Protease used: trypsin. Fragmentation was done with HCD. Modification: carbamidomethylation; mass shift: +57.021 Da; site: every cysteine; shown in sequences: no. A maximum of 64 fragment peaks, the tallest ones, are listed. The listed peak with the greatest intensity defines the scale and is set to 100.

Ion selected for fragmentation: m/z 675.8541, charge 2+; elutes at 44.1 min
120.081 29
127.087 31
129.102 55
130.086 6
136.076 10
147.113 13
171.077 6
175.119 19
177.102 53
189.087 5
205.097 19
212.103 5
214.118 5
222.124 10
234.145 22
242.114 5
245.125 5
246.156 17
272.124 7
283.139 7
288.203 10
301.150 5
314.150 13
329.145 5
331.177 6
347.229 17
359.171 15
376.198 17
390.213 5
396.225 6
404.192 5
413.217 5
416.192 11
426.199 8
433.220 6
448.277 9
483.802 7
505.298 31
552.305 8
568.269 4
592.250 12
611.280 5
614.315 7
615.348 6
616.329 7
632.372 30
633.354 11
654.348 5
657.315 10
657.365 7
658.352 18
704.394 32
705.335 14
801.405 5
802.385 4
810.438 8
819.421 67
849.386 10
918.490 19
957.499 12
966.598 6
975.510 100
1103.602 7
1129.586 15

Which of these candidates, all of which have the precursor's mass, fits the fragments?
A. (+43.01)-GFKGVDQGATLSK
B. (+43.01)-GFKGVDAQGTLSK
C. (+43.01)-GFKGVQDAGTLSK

The answer is B.

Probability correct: 99%
Annotated peaks: 975.510 y10+; 819.421 y8+; 129.102 y1-H2O+; 704.394 y7+; 505.298 y5+; 120.081 immonium F; 234.145 y2+; 918.490 y9+; 347.229 y3+; 376.198 b3+; 359.171 b3-NH3+; 147.113 y1+; 957.499 y10-H2O+; 633.354 y6+; 416.192 b4-NH3+; 448.277 y4+; 552.305 y11++; 1103.602 y11+; 272.124 internal-GVD; 616.329 y6-NH3+; 130.086 y1-NH3+; 615.348 y6-H2O+; 433.220 b4+; 801.405 y8-H2O+